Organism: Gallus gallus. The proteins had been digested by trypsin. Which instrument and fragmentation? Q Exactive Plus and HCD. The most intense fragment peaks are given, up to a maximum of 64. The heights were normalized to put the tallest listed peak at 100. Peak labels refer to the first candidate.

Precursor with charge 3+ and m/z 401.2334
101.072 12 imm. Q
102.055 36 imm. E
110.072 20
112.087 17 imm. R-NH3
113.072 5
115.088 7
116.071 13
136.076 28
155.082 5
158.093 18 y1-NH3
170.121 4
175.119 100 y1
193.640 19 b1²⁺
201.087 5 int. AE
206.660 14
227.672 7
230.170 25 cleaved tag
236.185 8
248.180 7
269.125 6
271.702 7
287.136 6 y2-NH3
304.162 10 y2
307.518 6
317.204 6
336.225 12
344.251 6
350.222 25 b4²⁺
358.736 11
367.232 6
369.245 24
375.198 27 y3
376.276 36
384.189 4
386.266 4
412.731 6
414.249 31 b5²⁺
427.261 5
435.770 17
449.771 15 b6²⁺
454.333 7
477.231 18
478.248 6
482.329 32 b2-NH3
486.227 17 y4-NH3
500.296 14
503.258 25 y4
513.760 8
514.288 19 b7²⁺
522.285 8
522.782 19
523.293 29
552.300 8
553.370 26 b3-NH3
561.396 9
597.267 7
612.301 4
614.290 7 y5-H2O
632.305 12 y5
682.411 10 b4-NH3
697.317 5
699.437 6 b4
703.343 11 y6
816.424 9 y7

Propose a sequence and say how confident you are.
(tmt)-RLAEQAER
P(correct): 0.99
Other candidates: n/a

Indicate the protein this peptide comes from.
14-3-3 protein gamma (YWHAG, Q5F3W6), residues 12 to 19; number of other genes with the same peptide: 2.